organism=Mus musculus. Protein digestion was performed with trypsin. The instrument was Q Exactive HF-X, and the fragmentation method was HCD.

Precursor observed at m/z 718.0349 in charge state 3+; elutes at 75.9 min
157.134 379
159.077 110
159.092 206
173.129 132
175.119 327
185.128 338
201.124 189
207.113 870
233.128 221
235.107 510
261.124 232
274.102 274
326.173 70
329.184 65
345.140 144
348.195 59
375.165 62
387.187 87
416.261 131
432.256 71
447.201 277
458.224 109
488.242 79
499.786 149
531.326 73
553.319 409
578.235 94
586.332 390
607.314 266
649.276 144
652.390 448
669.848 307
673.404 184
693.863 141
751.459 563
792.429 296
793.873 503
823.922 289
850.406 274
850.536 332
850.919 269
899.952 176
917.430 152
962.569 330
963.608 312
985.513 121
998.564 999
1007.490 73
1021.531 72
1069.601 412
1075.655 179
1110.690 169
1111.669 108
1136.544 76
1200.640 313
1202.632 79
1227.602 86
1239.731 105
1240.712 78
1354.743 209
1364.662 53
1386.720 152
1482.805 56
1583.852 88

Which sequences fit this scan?
SFIGTPYWMAPEVAAVERK (prob. 0.99)

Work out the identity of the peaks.
159.092  immonium W
207.113  a2
235.107  b2
326.173  int(PEV)
348.195  b3
432.256  y3
447.201  int(PYW)
499.786  y9 2+
531.326  y4
649.276  int(PYWMA)
673.404  y6
693.863  y12 2+
823.922  y14 2+
998.564  y9
1069.601  y10
1200.640  y11
1386.720  y12
Probable second peptide in the scan: LASGEITQDEFLVVVHQIR (3+, m/z 718.72): y1 175.119, b2 185.128, b4 329.184, y3 416.261, b5 458.224, y4 553.319, y5 652.390, y6 751.459, y8 963.608, y11 1354.743, y12 1482.805, y13 1583.852